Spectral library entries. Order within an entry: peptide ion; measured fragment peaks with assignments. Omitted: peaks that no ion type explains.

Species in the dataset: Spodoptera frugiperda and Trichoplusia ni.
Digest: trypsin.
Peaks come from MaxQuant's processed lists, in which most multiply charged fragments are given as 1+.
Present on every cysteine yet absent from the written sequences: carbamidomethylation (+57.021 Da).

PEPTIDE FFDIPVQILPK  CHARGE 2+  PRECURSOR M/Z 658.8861
120.081 100 imm(F)
129.102 12 y1-18
130.086 6 y1-17
147.113 10 y1
169.134 6 int PV-28
183.150 2 int IP-28
197.129 5 int PV
199.181 3 int IL-28
201.123 29 int DI-28
211.144 3 int IP
214.155 3 int QI-28
226.155 2 y2-18
227.176 2 int IL
228.134 2 int VQ
229.118 8 int DI
242.150 6 int QI
244.166 15 y2
263.103 6 int FD
267.149 51 a2
295.144 20 b2
325.187 39 int PVQ
355.236 3 int QIL
357.250 7 y3
410.171 48 b3
438.272 35 int IPVQ
470.336 2 y4
551.355 17 int PVQIL
598.395 2 y5
794.514 22 y7
907.605 2 y8
1022.627 5 y9
Assignment confidence: very strong

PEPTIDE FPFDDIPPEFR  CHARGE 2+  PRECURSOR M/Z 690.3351
120.081 75 imm(F)
158.092 7 y1-17
175.119 27 y1
183.149 14 int IP-28
201.123 16 int DI-28
211.144 5 int IP
217.134 48 a2
229.118 13 int DI
235.107 5 int FD-28
245.129 26 b2
263.103 5 int FD
322.188 24 y2
360.155 18 int PFD
378.130 10 int FDD
475.183 39 int PFDD
548.286 9 y4
622.250 6 b5
628.310 9 y5-17
645.335 100 y5
758.419 39 y6
873.448 16 y7
988.476 23 y8
1135.542 28 y9
Assignment confidence: very strong

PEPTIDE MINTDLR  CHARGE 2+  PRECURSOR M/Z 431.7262
112.087 1 imm(R-17)
157.108 1 y1-18
158.092 5 y1-17
175.119 22 y1
188.103 1 int NT-28
198.087 1 int NT-18
201.123 2 int DL-28
216.098 7 int NT
217.137 100 a2
228.134 3 int IN
229.117 2 int DL
245.131 7 b2
271.176 7 y2-17
288.203 97 y2
313.114 2 int NTD-18
331.124 4 int NTD
386.203 3 y3-17
403.230 4 y3
444.207 2 int INTD
504.278 6 y4
600.309 5 y5-18
601.294 14 y5-17
618.320 62 y5
714.378 3 y6-17
731.404 19 y6
Assignment confidence: very strong

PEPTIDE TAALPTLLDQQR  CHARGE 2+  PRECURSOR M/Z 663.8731
145.097 15 a2
157.133 6 int AL-28
158.092 2 y1-17
171.113 6 int PT-28
173.092 62 b2
175.119 10 y1
181.097 4 int PT-18
185.129 2 int AL
187.144 3 int TL-28
197.128 3 int TL-18
199.108 16 int PT
211.144 2 int LP
215.139 7 int TL
226.119 3 b3-18
244.129 84 b3
294.182 4 int LPT-18
303.177 2 y2
312.191 6 int LPT
414.208 2 y3-17
431.236 22 y3
540.304 2 int PTLLD
546.263 8 y4
659.347 11 y5
772.431 11 y6
873.478 11 y7
952.522 4 y8-18
953.511 5 y8-17
970.531 100 y8
1083.614 4 y9
1154.655 4 y10
Assignment confidence: very strong

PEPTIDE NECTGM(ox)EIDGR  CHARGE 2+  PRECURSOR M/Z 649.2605
133.043 32 imm(C(cam))
158.092 4 y1-17
175.119 8 y1
215.114 4 y2-17
216.098 55 a2
226.082 32 b2-18
227.066 3 b2-17
232.140 100 y2
234.091 7 int CT-28
244.093 39 b2
262.086 6 int CT
330.141 3 y3-17
334.106 3 int GM(ox)E
347.167 34 y3
368.669 2 y6^2
387.097 6 b3-17
404.123 15 b3
435.152 3 int TGM(ox)E
460.252 20 y4
518.716 3 y9-18^2
571.282 6 y5-18
589.294 24 y5
672.331 10 y6-64
729.352 52 y7-64
736.329 9 y6
775.339 2 y7-18
793.350 31 y7
830.400 49 y8-64
876.386 5 y8-18
894.398 24 y8
990.431 48 y9-64
1054.429 19 y9
Assignment confidence: very strong